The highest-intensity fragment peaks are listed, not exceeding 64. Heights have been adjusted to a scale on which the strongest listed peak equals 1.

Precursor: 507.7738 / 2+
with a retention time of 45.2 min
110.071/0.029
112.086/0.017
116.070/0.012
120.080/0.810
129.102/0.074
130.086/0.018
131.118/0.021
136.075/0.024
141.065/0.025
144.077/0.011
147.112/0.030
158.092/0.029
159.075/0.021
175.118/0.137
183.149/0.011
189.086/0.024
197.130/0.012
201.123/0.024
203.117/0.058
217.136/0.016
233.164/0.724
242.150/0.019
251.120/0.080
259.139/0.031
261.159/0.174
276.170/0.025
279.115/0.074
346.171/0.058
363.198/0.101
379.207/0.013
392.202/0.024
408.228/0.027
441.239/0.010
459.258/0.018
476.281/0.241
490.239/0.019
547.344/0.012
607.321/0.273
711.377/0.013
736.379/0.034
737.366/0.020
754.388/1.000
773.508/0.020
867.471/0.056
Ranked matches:
1. FIFMLSTR, 0.99
PTMs: none
Calculated monoisotopic mass: 1013.5368 Da
Explained intensity: 88%
Cleavages seen: 6 of 7
Source protein: SWI/SNF-related matrix-associated actin-dependent regulator of chromatin subfamily A member 1 (SMARCA1, P28370)
Protein positions: 556-563
Protein's organism: Homo sapiens
Neutral mass: 1013.533 Da
Marked peaks: immonium R-NH3 at 112.09; immonium F at 120.08; y1-NH3+ at 158.09; y1+ at 175.12; internal-ST at 189.09; internal-LS at 201.12; a2+ at 233.16; internal-FM-CO at 251.12; y2-NH3+ at 259.14; b2+ at 261.16; internal-FM at 279.12; y3-NH3+ at 346.17; y3+ at 363.20; b3+ at 408.23; y4-NH3+ at 459.26; y4+ at 476.28; y5+ at 607.32; y6-H2O+ at 736.38; y6-NH3+ at 737.37; y6+ at 754.39; y7+ at 867.47

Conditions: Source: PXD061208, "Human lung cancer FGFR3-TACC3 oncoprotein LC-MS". Taxon: Homo sapiens. Conditions of this sample: strain: A549; material: cell lysate immunoprecipitate; genotype: FGFR3 overexpression; extract: anti-FLAG immunoprecipitation. Protein digestion was performed with trypsin. Instrument = Orbitrap Exploris 480; fragmentation = HCD.